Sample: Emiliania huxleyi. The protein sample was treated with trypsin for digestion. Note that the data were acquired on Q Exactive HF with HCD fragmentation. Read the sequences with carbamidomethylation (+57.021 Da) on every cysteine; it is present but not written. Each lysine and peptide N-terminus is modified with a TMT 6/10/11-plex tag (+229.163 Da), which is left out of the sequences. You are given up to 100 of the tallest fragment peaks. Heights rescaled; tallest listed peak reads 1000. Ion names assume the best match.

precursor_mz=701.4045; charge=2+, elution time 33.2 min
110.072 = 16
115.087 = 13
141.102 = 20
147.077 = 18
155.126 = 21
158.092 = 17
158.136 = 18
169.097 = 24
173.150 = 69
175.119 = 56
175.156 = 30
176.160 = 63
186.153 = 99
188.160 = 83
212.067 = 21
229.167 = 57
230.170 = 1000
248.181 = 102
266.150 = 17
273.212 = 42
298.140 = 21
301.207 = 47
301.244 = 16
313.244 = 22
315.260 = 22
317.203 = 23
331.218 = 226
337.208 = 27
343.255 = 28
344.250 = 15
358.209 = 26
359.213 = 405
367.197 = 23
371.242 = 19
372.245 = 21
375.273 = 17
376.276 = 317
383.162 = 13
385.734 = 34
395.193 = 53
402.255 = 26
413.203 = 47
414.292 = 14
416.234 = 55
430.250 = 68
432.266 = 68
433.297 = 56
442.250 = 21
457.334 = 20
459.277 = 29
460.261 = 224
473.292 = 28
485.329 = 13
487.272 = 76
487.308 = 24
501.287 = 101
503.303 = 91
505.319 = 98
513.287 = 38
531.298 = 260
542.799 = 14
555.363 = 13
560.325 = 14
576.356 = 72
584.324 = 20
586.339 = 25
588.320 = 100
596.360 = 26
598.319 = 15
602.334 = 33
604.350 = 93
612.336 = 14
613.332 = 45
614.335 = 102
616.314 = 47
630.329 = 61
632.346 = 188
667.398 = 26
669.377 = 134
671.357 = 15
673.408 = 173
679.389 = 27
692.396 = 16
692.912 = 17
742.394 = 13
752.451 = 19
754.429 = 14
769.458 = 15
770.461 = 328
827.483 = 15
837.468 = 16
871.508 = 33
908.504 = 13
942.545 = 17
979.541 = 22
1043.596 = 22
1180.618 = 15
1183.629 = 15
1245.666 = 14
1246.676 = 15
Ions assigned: 376.276: y1, 505.319: y2, 576.356: y3, 673.408: y4, 337.208: y4++, 770.461: y5, 385.734: y5++, 871.508: y6, 942.545: y7, 1043.596: y8, 359.213: b1, 460.261: b2, 531.298: b3, 632.346: b4, 487.308: y2-H2O, 752.451: y5-H2O, 442.250: b2-H2O, 513.287: b3-H2O, 614.335: b4-H2O, 331.218: a1, 432.266: a2, 503.303: a3, 604.350: a4, 692.396: prec-H2O++, 141.102: internal-PA-CO, 169.097: internal-PA, 266.150: internal-PPA, 298.140: internal-PAE, 367.197: internal-ATPP, 395.193: internal-PPAE, 230.170: tag ion
Assignment: ETATPPAEK - 99%
Molecular formula: C56[13C]8H106N12[15N]2O20
Mass error: +2.0 ppm
Explained intensity: 63%
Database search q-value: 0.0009
Neutral mass: 1400.794 Da
Order not shown by the fragments: none